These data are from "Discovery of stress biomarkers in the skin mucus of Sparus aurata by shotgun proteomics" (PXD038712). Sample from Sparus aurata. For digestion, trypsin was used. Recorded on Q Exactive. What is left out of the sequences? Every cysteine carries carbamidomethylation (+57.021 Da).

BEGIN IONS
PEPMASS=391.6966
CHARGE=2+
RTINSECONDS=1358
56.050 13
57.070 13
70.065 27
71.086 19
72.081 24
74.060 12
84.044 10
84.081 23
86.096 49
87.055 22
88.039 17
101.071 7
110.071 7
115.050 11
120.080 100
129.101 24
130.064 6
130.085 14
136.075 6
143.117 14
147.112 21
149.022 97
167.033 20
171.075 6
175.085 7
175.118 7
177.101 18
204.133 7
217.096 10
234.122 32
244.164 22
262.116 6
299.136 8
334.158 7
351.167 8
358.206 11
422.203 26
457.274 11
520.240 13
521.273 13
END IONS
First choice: NFVAM[Oxidation]GK (99%)
Theoretical neutral mass: 781.3793 Da
Mass error: -0.8 ppm
Matched intensity: 44%
Cleavages seen: 5 of 6
Observed mass: 781.379 Da
Fragment annotation: 147.112 is y1, 204.133 is y2, 351.167 is y3, 422.203 is y4, 521.273 is y5, 262.116 is b2, 129.101 is y1-H2O, 130.085 is y1-NH3, 358.206 is y4-CH4SO, 457.274 is y5-CH4SO, 87.055 is a1, 234.122 is a2, 72.081 is immonium V, 84.081 is immonium K-NH3, 120.080 is immonium F